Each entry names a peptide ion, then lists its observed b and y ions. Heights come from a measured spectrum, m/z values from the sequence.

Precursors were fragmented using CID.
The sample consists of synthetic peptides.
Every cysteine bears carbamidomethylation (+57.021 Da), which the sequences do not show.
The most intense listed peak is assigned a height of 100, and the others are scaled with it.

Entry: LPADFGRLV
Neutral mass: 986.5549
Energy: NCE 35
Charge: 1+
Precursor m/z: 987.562
591.361:100% y5
757.399:16% b7
870.483:14% b8
706.388:9% y6
601.298:5% b6
777.425:3% y7
874.478:2% y8
444.293:1% y4
544.277:1% b5
387.271:1% y3
397.208:1% b4

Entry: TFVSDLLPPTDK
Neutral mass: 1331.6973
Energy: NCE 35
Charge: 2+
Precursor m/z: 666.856
557.293:100% y5
776.419:54% b7
985.520:10% y9
1084.589:9% y10
249.123:4% b2
783.461:3% y7
898.488:3% y8
460.240:3% y4
348.192:2% b3
550.251:2% b5
542.798:2% y10^2
873.472:1% b8
1071.572:1% b10
435.224:1% b4
262.140:1% y2
1186.599:1% b11
363.187:1% y3
616.332:1% y11^2
970.524:1% b9
670.377:1% y6
493.264:1% y9^2
1231.657:1% y11

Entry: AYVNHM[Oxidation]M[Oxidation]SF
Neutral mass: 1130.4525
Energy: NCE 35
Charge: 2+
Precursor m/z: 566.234
483.694:100% b8^2
897.359:52% y7
879.349:49% b7
798.291:47% y6
235.108:41% b2
449.183:39% y7^2
253.118:24% y2
966.381:19% b8
440.178:14% b7^2
732.313:14% b6
334.176:12% b3
684.248:11% y5
547.189:8% y4
530.715:8% y8^2
585.278:7% b5
448.219:7% b4
400.154:5% y3
166.086:5% y1
366.660:2% b6^2
399.649:2% y6^2
1060.423:1% y8

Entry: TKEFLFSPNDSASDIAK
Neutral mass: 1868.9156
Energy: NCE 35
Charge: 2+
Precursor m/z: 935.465
1104.517:100% y11
1251.585:78% y12
1017.485:77% y10
853.445:42% b7
766.413:38% b6
691.362:25% y7
1364.669:22% y13
1179.568:20% b10
619.345:19% b5
1511.738:16% y14
1640.780:12% y15
1539.696:9% b14
1652.780:8% b15
506.261:7% b4
806.389:6% y8
359.193:5% b3
920.432:4% y9
1723.817:4% b16
331.234:4% y3
884.941:4% y16^2
770.352:4% b14^2
533.293:3% y5
1337.637:3% b12
820.894:3% y15^2
1064.541:3% b9
950.498:2% b8
862.412:2% b16^2
446.261:2% y4
1424.669:2% b13
604.330:2% y6
1266.600:2% b11
509.246:2% y10^2
826.894:2% b15^2
756.372:2% y14^2
669.322:1% b12^2
626.296:1% y12^2
712.838:1% b13^2
682.838:1% y13^2
590.288:1% b10^2
403.698:1% y8^2

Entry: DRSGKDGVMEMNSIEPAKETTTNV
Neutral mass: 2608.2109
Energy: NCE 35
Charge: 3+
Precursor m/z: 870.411
825.367:100% b15^2
960.500:51% y9
1089.542:35% y10
1189.552:28% b22^2
760.845:23% b14^2
1139.028:17% b21^2
832.396:14% y15^2
1037.980:11% b19^2
659.311:11% b6
1088.504:10% b20^2
973.459:10% b18^2
909.411:9% b17^2
704.303:8% b13^2
660.787:8% b12^2
603.766:6% b11^2
815.401:6% b8
792.410:6% y7
1202.626:6% y11
1075.484:6% b10
1289.658:4% y12
664.315:4% y6
538.245:4% b10^2
946.441:4% b9
702.354:3% y13^2
544.284:3% b5
767.875:3% y14^2
975.961:3% y18^2
1649.726:2% b15
1403.701:2% y13
1206.524:2% b11
947.450:2% y17^2
716.332:2% b7
333.177:2% y3
645.333:2% y12^2
1169.549:2% y22^2
545.275:2% y10^2
480.753:2% y9^2
416.189:1% b4
272.135:1% b2
1534.742:1% y14
1520.683:1% b14
1320.567:1% b12
408.204:1% b8^2
535.272:1% y5
473.724:1% b9^2
434.225:1% y4
1033.474:1% y19^2
897.916:1% y16^2
601.817:1% y11^2
359.167:1% b3
1407.599:1% b13
432.227:1% y8^2
1663.784:1% y15
863.447:1% y8
330.159:1% b6^2
1794.825:1% y16
1817.816:1% b17

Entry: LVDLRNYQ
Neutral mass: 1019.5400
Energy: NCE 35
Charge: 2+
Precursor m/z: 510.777
808.395:100% y6
874.478:32% b7
213.160:24% b2
580.284:12% y4
693.368:12% y5
328.187:10% b3
424.183:8% y3
711.415:6% b6
597.372:5% b5
310.140:5% y2
404.701:5% y6^2
454.235:5% y7^2
147.076:4% y1
437.743:4% b7^2
907.463:3% y7
441.271:3% b4
356.211:1% b6^2
347.188:1% y5^2
299.190:1% b5^2

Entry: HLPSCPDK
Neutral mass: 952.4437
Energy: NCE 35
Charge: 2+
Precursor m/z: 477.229
703.308:100% y6
251.150:45% b2
816.392:9% y7
807.345:4% b7
408.700:3% y7^2
595.266:2% b5
359.193:2% y3
606.255:1% y5
352.158:1% y6^2
147.113:1% y1
519.223:1% y4
692.318:1% b6
262.140:1% y2
435.235:1% b4
404.176:1% b7^2
348.203:1% b3
346.663:1% b6^2
298.136:1% b5^2
260.115:1% y4^2
218.121:1% b4^2

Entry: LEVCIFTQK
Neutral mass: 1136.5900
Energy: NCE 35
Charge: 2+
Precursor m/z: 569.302
895.471:100% y7
796.402:61% y6
243.134:51% b2
448.239:42% y7^2
523.287:32% y4
376.219:26% y3
636.372:21% y5
762.385:16% b6
615.317:13% b5
342.202:12% b3
502.233:7% b4
991.492:4% b8
1024.513:4% y8
512.760:3% y8^2
863.433:3% b7
275.171:2% y2
398.705:1% y6^2
318.689:1% y5^2
262.147:1% y4^2

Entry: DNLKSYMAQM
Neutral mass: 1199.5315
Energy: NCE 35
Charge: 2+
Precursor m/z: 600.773
526.247:100% b9^2
852.392:98% b7
923.429:85% b8
1051.488:76% b9
721.352:33% b6
858.385:25% y7
471.256:23% b4
730.290:22% y6
278.117:22% y2
349.154:22% y3
480.194:20% y4
343.161:20% b3
230.077:17% b2
971.469:10% y8
558.288:9% b5
643.258:8% y5
426.700:4% b7^2
543.260:4% y9^2
486.238:4% y8^2
429.696:1% y7^2
361.179:1% b6^2
1085.512:1% y9